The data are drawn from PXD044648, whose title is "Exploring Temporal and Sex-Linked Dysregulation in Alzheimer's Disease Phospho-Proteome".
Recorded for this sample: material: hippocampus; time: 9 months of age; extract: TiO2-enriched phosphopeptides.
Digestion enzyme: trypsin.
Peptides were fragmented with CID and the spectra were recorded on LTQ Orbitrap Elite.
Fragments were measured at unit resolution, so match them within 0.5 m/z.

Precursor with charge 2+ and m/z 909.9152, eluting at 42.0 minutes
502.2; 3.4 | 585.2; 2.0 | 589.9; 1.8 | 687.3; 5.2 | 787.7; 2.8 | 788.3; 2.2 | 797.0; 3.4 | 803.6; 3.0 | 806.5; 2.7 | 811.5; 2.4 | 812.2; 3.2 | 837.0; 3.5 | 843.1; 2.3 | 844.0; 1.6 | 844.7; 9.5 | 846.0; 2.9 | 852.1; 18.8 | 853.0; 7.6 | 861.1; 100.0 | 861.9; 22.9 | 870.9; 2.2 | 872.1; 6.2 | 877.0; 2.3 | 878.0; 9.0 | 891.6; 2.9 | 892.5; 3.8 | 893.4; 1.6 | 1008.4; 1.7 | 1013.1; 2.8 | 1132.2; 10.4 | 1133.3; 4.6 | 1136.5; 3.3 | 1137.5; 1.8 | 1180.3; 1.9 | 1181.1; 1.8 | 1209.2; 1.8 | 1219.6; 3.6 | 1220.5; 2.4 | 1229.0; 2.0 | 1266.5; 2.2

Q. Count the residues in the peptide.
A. Its length is 14 residues.

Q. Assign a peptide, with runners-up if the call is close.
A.
1. DEHLELRDKT(ph)PEEK | high

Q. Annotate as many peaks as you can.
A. y4 at 502.2 | y5-H3PO4 at 585.2 | y13-H3PO4^2+ at 803.6 | y6 at 811.5 | prec-H3PO4^2+ at 861.1 | b8 at 1008.4 | b9 at 1136.5 | b9 13C at 1137.5 | b10-H3PO4 at 1219.6 | b10-H3PO4 13C at 1220.5

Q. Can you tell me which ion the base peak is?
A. m/z 861.1 is due to prec-H3PO4^2+, that is, the whole peptide after loss of phosphoric acid.

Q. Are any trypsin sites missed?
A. 2 (after R7 and K9).